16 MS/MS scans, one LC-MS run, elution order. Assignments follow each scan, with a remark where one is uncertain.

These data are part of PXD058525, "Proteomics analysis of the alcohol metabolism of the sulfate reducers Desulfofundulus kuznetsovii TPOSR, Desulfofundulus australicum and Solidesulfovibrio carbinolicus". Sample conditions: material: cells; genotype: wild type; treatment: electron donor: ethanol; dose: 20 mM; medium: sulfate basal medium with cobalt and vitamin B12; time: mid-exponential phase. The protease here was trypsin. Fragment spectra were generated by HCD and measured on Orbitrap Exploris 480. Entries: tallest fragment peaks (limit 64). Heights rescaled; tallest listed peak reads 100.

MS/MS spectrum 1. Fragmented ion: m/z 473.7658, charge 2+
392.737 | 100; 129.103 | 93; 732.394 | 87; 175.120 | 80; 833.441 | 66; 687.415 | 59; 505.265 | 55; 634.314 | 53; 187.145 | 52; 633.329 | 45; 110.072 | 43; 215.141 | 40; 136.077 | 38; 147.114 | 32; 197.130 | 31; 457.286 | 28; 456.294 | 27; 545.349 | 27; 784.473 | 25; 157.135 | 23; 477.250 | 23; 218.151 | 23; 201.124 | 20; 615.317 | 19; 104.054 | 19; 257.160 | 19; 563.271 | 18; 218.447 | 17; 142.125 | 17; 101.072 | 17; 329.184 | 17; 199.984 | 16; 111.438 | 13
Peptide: ITVQSAEAK
Confidence: very high
Modified residues: none | Calculated monoisotopic mass: 945.5131 Da | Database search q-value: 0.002 | Order not shown by the fragments: S5-E7
Fragment ions:
392.737 | 100 [?]; 129.103 | 93 [y1-H2O]; 732.394 | 87 [y7]; 175.120 | 80 [?]; 833.441 | 66 [y8]; 687.415 | 59 [?]; 505.265 | 55 [y5]; 634.314 | 53 [?]; 187.145 | 52 [a2]; 633.329 | 45 [y6]; 110.072 | 43 [?]; 215.141 | 40 [b2]; 136.077 | 38 [?]; 147.114 | 32 [y1]; 197.130 | 31 [b2-H2O]; 457.286 | 28 [?]; 456.294 | 27 [?]; 545.349 | 27 [?]; 784.473 | 25 [?]; 157.135 | 23 [?]; 477.250 | 23 [?]; 218.151 | 23 [y2]; 201.124 | 20 [y2-NH3]; 615.317 | 19 [y6-H2O]; 104.054 | 19 [?]; 257.160 | 19 [?]; 563.271 | 18 [?]; 218.447 | 17 [?]; 142.125 | 17 [?]; 101.072 | 17 [imm. Q]; 329.184 | 17 [y3-H2O]; 199.984 | 16 [?]; 111.438 | 13 [?]

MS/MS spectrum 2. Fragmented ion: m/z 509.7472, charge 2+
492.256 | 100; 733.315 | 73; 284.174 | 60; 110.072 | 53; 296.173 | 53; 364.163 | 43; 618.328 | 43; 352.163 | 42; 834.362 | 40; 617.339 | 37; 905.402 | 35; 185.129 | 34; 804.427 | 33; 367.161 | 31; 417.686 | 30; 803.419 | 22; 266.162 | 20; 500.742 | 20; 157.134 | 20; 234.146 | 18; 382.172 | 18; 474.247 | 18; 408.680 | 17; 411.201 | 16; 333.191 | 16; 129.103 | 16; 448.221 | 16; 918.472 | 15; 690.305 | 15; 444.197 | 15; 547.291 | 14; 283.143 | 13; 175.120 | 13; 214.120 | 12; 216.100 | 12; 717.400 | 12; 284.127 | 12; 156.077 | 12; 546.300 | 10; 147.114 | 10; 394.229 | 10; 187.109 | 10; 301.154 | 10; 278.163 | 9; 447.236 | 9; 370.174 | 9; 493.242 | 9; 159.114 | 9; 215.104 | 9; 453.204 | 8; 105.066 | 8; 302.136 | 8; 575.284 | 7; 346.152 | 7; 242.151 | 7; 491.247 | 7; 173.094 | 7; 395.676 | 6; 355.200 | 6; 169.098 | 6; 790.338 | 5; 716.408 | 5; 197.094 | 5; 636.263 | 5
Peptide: SQLDEAEAR
Confidence: low
Fragment ions:
492.256 | 100 [?]; 733.315 | 73 [?]; 284.174 | 60 [?]; 110.072 | 53 [?]; 296.173 | 53 [?]; 364.163 | 43 [?]; 618.328 | 43 [?]; 352.163 | 42 [?]; 834.362 | 40 [?]; 617.339 | 37 [?]; 905.402 | 35 [?]; 185.129 | 34 [?]; 804.427 | 33 [?]; 367.161 | 31 [?]; 417.686 | 30 [?]; 803.419 | 22 [?]; 266.162 | 20 [?]; 500.742 | 20 [p-H2O²⁺]; 157.134 | 20 [?]; 234.146 | 18 [?]; 382.172 | 18 [?]; 474.247 | 18 [?]; 408.680 | 17 [?]; 411.201 | 16 [?]; 333.191 | 16 [?]; 129.103 | 16 [?]; 448.221 | 16 [?]; 918.472 | 15 [?]; 690.305 | 15 [y6]; 444.197 | 15 [?]; 547.291 | 14 [?]; 283.143 | 13 [?]; 175.120 | 13 [y1]; 214.120 | 12 [?]; 216.100 | 12 [b2]; 717.400 | 12 [?]; 284.127 | 12 [?]; 156.077 | 12 [?]; 546.300 | 10 [?]; 147.114 | 10 [?]; 394.229 | 10 [?]; 187.109 | 10 [?]; 301.154 | 10 [?]; 278.163 | 9 [?]; 447.236 | 9 [?]; 370.174 | 9 [?]; 493.242 | 9 [?]; 159.114 | 9 [?]; 215.104 | 9 [?]; 453.204 | 8 [?]; 105.066 | 8 [?]; 302.136 | 8 [?]; 575.284 | 7 [y5]; 346.152 | 7 [?]; 242.151 | 7 [?]; 491.247 | 7 [?]; 173.094 | 7 [?]; 395.676 | 6 [?]; 355.200 | 6 [?]; 169.098 | 6 [?]; 790.338 | 5 [?]; 716.408 | 5 [?]; 197.094 | 5 [?]; 636.263 | 5 [?]
Probably mixed in: VNSVAVNASR (2+), giving b2 = 214.120 | y3 = 333.191 | y5 = 546.300 | y6 = 617.339 | y7 = 716.408

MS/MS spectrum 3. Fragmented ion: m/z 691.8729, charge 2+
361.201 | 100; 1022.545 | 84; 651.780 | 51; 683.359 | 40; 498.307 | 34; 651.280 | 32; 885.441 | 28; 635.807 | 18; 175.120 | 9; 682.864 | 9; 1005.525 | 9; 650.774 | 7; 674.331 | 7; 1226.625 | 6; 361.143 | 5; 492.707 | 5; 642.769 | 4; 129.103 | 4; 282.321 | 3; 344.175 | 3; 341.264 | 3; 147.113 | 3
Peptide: no reliable match

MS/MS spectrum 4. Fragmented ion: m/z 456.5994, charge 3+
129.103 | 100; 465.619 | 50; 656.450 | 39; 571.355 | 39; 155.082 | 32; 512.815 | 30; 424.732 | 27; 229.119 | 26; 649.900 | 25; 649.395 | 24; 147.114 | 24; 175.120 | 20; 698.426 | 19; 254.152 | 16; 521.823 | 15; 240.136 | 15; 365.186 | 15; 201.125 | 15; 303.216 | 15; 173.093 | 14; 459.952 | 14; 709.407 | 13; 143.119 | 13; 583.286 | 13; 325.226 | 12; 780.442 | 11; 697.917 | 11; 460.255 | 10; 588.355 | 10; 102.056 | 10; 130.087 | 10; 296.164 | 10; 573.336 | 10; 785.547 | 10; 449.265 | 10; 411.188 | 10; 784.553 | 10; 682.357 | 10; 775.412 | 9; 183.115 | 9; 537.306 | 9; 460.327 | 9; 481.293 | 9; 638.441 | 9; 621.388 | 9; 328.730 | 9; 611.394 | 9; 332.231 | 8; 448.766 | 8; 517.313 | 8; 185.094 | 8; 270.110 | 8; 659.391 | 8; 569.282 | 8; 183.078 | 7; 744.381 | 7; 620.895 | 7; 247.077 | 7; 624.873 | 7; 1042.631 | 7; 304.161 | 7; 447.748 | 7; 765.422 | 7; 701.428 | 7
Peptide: unidentified

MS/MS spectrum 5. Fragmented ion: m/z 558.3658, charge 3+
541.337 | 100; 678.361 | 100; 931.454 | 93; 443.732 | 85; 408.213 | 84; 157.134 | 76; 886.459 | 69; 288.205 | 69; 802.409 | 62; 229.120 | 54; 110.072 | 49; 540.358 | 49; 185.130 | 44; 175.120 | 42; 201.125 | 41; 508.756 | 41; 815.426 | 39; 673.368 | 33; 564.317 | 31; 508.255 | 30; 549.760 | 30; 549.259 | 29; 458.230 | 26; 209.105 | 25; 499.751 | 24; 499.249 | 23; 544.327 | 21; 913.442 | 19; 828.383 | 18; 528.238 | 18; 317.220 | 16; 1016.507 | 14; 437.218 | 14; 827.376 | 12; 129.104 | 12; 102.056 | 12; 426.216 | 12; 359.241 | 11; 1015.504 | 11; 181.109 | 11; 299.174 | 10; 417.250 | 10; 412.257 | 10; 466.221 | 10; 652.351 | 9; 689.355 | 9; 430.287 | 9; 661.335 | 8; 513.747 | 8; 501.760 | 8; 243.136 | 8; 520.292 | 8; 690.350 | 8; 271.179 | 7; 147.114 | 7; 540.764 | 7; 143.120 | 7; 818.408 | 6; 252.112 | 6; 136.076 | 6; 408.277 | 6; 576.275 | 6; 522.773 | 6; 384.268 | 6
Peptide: none found

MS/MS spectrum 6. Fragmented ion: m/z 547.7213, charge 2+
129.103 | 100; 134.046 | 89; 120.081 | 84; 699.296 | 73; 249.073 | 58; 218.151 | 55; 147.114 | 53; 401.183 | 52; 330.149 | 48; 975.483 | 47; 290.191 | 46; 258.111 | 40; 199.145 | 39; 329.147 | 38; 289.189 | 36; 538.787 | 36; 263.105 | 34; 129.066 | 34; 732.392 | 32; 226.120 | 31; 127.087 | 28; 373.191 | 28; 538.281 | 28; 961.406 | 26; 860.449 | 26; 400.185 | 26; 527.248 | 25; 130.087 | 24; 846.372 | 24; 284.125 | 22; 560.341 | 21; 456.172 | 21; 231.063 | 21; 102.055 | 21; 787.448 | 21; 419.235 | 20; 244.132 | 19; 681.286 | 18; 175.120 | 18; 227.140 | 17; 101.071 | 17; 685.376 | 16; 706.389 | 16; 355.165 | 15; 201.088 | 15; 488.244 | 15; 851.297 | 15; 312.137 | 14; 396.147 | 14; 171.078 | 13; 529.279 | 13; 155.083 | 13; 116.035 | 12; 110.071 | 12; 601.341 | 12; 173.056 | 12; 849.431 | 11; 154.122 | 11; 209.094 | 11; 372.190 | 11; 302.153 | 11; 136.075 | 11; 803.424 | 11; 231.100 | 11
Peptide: DKGPEGDFDD
Confidence: moderate
Fragment ions:
129.103 | 100 [?]; 134.046 | 89 [y1]; 120.081 | 84 [imm. F]; 699.296 | 73 [b7]; 249.073 | 58 [y2]; 218.151 | 55 [?]; 147.114 | 53 [?]; 401.183 | 52 [?]; 330.149 | 48 [?]; 975.483 | 47 [?]; 290.191 | 46 [?]; 258.111 | 40 [?]; 199.145 | 39 [?]; 329.147 | 38 [?]; 289.189 | 36 [?]; 538.787 | 36 [?]; 263.105 | 34 [?]; 129.066 | 34 [?]; 732.392 | 32 [?]; 226.120 | 31 [b2-H2O]; 127.087 | 28 [?]; 373.191 | 28 [?]; 538.281 | 28 [?]; 961.406 | 26 [b9]; 860.449 | 26 [?]; 400.185 | 26 [?]; 527.248 | 25 [b5]; 130.087 | 24 [?]; 846.372 | 24 [b8]; 284.125 | 22 [b3-NH3]; 560.341 | 21 [?]; 456.172 | 21 [?]; 231.063 | 21 [y2-H2O]; 102.055 | 21 [imm. E]; 787.448 | 21 [?]; 419.235 | 20 [?]; 244.132 | 19 [b2]; 681.286 | 18 [b7-H2O]; 175.120 | 18 [?]; 227.140 | 17 [?]; 101.071 | 17 [?]; 685.376 | 16 [?]; 706.389 | 16 [?]; 355.165 | 15 [?]; 201.088 | 15 [?]; 488.244 | 15 [?]; 851.297 | 15 [y8]; 312.137 | 14 [?]; 396.147 | 14 [y3]; 171.078 | 13 [?]; 529.279 | 13 [?]; 155.083 | 13 [?]; 116.035 | 12 [y1-H2O]; 110.071 | 12 [?]; 601.341 | 12 [?]; 173.056 | 12 [?]; 849.431 | 11 [?]; 154.122 | 11 [?]; 209.094 | 11 [?]; 372.190 | 11 [?]; 302.153 | 11 [?]; 136.075 | 11 [?]; 803.424 | 11 [?]; 231.100 | 11 [?]

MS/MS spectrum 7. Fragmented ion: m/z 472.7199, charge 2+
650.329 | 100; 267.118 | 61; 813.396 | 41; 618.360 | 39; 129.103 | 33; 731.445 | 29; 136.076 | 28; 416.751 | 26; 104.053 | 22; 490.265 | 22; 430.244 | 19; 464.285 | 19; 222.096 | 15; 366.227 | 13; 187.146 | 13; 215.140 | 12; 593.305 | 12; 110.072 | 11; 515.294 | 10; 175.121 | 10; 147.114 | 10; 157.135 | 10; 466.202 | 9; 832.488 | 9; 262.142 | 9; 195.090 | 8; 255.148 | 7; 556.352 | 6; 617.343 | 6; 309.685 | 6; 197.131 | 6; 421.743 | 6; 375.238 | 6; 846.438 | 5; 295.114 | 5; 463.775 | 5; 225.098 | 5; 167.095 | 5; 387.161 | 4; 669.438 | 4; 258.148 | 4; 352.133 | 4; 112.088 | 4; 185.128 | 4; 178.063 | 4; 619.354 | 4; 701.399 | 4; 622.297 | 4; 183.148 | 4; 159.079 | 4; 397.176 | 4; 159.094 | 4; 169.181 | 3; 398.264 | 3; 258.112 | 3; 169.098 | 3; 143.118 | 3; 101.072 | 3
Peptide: MYGYASPR
Confidence: high
Modified residues: none | Calculated monoisotopic mass: 943.4222 Da | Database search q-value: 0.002 | Order not shown by the fragments: A5-P7
Fragment ions:
650.329 | 100 [y6]; 267.118 | 61 [a2]; 813.396 | 41 [y7]; 618.360 | 39 [?]; 129.103 | 33 [?]; 731.445 | 29 [?]; 136.076 | 28 [imm. Y]; 416.751 | 26 [?]; 104.053 | 22 [imm. M]; 490.265 | 22 [?]; 430.244 | 19 [y4]; 464.285 | 19 [?]; 222.096 | 15 [?]; 366.227 | 13 [?]; 187.146 | 13 [?]; 215.140 | 12 [?]; 593.305 | 12 [y5]; 110.072 | 11 [?]; 515.294 | 10 [?]; 175.121 | 10 [y1]; 147.114 | 10 [?]; 157.135 | 10 [?]; 466.202 | 9 [?]; 832.488 | 9 [?]; 262.142 | 9 [?]; 195.090 | 8 [?]; 255.148 | 7 [y2-NH3]; 556.352 | 6 [?]; 617.343 | 6 [?]; 309.685 | 6 [?]; 197.131 | 6 [?]; 421.743 | 6 [?]; 375.238 | 6 [?]; 846.438 | 5 [?]; 295.114 | 5 [b2]; 463.775 | 5 [?]; 225.098 | 5 [?]; 167.095 | 5 [?]; 387.161 | 4 [?]; 669.438 | 4 [?]; 258.148 | 4 [?]; 352.133 | 4 [b3]; 112.088 | 4 [imm. R-NH3]; 185.128 | 4 [?]; 178.063 | 4 [?]; 619.354 | 4 [?]; 701.399 | 4 [?]; 622.297 | 4 [?]; 183.148 | 4 [?]; 159.079 | 4 [internal AS]; 397.176 | 4 [?]; 159.094 | 4 [?]; 169.181 | 3 [?]; 398.264 | 3 [?]; 258.112 | 3 [?]; 169.098 | 3 [?]; 143.118 | 3 [?]; 101.072 | 3 [?]
Probably mixed in: LTIKDVTR (2+), giving b2 = 215.140 | y3 = 375.238 | y4 = 490.265 | y5 = 618.360 | y6 = 731.445

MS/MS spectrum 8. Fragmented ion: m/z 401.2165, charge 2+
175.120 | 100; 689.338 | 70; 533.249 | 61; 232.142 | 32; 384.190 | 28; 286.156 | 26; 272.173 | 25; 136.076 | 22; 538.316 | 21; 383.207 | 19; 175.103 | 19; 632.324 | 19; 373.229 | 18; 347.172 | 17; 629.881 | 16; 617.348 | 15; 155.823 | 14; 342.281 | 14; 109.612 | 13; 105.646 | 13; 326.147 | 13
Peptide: no reliable match

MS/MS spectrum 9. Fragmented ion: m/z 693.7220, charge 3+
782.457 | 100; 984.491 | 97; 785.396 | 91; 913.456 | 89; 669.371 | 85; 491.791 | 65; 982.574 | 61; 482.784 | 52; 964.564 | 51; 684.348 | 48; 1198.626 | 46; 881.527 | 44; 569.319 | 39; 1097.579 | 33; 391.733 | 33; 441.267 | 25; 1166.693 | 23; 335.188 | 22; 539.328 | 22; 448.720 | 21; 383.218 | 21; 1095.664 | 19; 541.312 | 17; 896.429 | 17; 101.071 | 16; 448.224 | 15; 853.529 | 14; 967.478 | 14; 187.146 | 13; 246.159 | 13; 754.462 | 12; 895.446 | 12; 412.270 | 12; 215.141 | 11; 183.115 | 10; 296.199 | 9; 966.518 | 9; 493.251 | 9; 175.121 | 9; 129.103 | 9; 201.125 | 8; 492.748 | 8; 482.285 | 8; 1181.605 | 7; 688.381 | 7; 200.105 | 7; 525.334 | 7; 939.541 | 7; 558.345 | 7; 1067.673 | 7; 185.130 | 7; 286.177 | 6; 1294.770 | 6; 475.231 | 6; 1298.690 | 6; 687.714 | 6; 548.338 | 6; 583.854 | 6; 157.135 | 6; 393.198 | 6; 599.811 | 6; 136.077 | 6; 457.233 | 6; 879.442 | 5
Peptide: unassigned

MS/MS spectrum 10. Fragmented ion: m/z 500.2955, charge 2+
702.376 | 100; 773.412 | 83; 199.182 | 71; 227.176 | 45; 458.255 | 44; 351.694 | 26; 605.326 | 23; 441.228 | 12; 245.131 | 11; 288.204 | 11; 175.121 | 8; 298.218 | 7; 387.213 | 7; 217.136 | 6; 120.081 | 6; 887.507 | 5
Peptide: LIAPFPWR
Confidence: high
Modified residues: none | Calculated monoisotopic mass: 998.5702 Da | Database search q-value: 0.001 | Order not shown by the fragments: P6-W7
Fragment ions:
702.376 | 100 [y5]; 773.412 | 83 [y6]; 199.182 | 71 [a2]; 227.176 | 45 [b2]; 458.255 | 44 [y3]; 351.694 | 26 [y5²⁺]; 605.326 | 23 [y4]; 441.228 | 12 [y3-NH3]; 245.131 | 11 [internal PF]; 288.204 | 11 [?]; 175.121 | 8 [y1]; 298.218 | 7 [b3]; 387.213 | 7 [y6²⁺]; 217.136 | 6 [internal PF-CO]; 120.081 | 6 [imm. F]; 887.507 | 5 [?]

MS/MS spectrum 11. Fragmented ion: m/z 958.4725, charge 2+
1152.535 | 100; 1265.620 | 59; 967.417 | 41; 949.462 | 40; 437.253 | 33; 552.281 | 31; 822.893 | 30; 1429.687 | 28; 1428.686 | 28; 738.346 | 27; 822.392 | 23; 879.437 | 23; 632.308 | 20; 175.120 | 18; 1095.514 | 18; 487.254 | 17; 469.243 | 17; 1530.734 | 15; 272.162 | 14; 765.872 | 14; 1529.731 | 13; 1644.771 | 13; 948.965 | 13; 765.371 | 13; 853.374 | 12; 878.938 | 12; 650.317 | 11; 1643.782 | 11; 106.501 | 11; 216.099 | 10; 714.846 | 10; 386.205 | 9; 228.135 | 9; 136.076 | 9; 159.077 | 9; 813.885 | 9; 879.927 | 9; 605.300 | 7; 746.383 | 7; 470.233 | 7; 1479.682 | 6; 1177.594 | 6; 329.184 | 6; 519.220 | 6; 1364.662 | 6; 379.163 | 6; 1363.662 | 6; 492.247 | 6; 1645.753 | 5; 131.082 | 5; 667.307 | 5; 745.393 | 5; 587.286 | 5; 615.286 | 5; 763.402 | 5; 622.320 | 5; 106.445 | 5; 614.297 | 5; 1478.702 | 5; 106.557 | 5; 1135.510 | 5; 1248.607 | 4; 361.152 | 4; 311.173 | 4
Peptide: unidentified

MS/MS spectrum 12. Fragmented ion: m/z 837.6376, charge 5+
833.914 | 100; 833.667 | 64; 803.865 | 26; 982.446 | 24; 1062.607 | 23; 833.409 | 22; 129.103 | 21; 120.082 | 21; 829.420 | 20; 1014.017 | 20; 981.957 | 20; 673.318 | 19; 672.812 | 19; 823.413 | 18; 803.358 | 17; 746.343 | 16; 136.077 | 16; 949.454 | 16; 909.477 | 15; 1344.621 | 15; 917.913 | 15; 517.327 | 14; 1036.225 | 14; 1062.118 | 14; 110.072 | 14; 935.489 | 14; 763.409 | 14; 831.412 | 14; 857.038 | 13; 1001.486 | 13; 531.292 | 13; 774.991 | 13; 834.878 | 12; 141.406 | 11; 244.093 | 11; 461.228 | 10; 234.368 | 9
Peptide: LMGVLRPLKLVITNYPEGQVEDINFPYHPEDTAMGAR
Confidence: low
Fragment ions:
833.914 | 100 [?]; 833.667 | 64 [?]; 803.865 | 26 [y14²⁺ M+1]; 982.446 | 24 [?]; 1062.607 | 23 [?]; 833.409 | 22 [?]; 129.103 | 21 [?]; 120.082 | 21 [imm. F]; 829.420 | 20 [?]; 1014.017 | 20 [?]; 981.957 | 20 [y17²⁺]; 673.318 | 19 [y12²⁺ M+1]; 672.812 | 19 [y12²⁺]; 823.413 | 18 [?]; 803.358 | 17 [y14²⁺]; 746.343 | 16 [y13²⁺]; 136.077 | 16 [imm. Y]; 949.454 | 16 [?]; 909.477 | 15 [?]; 1344.621 | 15 [y12]; 917.913 | 15 [?]; 517.327 | 14 [?]; 1036.225 | 14 [?]; 1062.118 | 14 [b19²⁺]; 110.072 | 14 [imm. H]; 935.489 | 14 [?]; 763.409 | 14 [?]; 831.412 | 14 [?]; 857.038 | 13 [?]; 1001.486 | 13 [?]; 531.292 | 13 [?]; 774.991 | 13 [b14²⁺]; 834.878 | 12 [?]; 141.406 | 11 [?]; 244.093 | 11 [?]; 461.228 | 10 [?]; 234.368 | 9 [?]

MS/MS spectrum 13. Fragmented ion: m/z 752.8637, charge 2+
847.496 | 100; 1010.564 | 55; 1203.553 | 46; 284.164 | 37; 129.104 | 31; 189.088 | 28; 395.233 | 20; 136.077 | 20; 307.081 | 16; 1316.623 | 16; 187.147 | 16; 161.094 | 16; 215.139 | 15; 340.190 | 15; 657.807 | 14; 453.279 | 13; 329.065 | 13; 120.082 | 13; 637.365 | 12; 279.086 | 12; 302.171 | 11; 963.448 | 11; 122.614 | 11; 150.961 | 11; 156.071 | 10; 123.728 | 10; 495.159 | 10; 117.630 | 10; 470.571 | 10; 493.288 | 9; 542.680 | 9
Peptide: none found

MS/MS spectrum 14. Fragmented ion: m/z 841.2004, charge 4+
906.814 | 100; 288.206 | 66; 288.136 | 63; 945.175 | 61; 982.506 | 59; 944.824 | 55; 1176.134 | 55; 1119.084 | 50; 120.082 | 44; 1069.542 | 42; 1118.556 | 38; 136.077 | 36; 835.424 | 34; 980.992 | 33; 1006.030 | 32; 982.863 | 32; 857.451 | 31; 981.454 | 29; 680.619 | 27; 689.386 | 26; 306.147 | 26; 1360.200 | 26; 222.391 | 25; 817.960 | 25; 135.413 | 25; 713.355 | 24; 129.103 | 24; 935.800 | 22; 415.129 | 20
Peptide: not identified

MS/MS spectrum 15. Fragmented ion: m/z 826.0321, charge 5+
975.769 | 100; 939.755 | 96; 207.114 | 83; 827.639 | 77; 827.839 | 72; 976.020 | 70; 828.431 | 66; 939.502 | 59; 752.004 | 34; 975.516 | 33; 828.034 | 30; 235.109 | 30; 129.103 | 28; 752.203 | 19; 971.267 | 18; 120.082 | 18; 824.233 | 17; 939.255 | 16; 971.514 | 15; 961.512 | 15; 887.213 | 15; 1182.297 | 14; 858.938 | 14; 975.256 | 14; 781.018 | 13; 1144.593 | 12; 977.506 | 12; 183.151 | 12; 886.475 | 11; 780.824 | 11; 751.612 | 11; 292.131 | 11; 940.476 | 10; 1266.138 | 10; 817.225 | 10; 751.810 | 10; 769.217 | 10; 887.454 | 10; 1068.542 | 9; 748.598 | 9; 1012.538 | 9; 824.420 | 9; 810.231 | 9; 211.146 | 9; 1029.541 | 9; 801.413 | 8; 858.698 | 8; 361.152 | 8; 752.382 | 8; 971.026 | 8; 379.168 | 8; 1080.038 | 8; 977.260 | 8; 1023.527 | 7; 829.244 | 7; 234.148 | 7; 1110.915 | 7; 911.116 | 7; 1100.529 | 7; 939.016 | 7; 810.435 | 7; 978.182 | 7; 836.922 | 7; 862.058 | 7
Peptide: no reliable match

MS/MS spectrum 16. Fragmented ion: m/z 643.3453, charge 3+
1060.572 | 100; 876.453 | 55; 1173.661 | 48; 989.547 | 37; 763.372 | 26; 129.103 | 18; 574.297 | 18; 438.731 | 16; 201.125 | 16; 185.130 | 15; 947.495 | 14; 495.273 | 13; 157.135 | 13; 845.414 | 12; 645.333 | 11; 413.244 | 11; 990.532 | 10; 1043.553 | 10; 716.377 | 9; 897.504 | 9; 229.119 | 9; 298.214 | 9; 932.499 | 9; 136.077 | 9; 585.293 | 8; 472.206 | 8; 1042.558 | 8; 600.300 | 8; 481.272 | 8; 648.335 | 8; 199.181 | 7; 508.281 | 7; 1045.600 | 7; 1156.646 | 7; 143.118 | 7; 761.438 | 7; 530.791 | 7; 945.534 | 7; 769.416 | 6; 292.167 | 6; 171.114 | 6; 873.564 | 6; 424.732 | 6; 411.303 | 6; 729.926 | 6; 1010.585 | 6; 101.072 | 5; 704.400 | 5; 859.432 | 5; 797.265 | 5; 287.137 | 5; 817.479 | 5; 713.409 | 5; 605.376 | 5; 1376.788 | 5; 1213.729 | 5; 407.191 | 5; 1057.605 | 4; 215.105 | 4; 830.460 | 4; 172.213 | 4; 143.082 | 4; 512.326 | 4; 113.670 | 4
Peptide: SGAALGEIVSVVEAAGDQVR
Confidence: high
Modified residues: none | Calculated monoisotopic mass: 1927.0011 Da | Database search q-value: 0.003 | Order not shown by the fragments: S1-A4, L5-S10, G16-R20
Fragment ions:
1060.572 | 100 [?]; 876.453 | 55 [?]; 1173.661 | 48 [?]; 989.547 | 37 [?]; 763.372 | 26 [?]; 129.103 | 18 [?]; 574.297 | 18 [y5]; 438.731 | 16 [?]; 201.125 | 16 [?]; 185.130 | 15 [?]; 947.495 | 14 [?]; 495.273 | 13 [?]; 157.135 | 13 [?]; 845.414 | 12 [y8]; 645.333 | 11 [y6]; 413.244 | 11 [?]; 990.532 | 10 [?]; 1043.553 | 10 [y10]; 716.377 | 9 [y7]; 897.504 | 9 [?]; 229.119 | 9 [?]; 298.214 | 9 [?]; 932.499 | 9 [?]; 136.077 | 9 [?]; 585.293 | 8 [?]; 472.206 | 8 [?]; 1042.558 | 8 [?]; 600.300 | 8 [?]; 481.272 | 8 [?]; 648.335 | 8 [?]; 199.181 | 7 [?]; 508.281 | 7 [?]; 1045.600 | 7 [?]; 1156.646 | 7 [?]; 143.118 | 7 [?]; 761.438 | 7 [?]; 530.791 | 7 [?]; 945.534 | 7 [?]; 769.416 | 6 [?]; 292.167 | 6 [?]; 171.114 | 6 [?]; 873.564 | 6 [?]; 424.732 | 6 [?]; 411.303 | 6 [?]; 729.926 | 6 [?]; 1010.585 | 6 [?]; 101.072 | 5 [imm. Q]; 704.400 | 5 [?]; 859.432 | 5 [?]; 797.265 | 5 [?]; 287.137 | 5 [b4]; 817.479 | 5 [?]; 713.409 | 5 [?]; 605.376 | 5 [?]; 1376.788 | 5 [?]; 1213.729 | 5 [?]; 407.191 | 5 [?]; 1057.605 | 4 [?]; 215.105 | 4 [?]; 830.460 | 4 [?]; 172.213 | 4 [?]; 143.082 | 4 [?]; 512.326 | 4 [?]; 113.670 | 4 [?]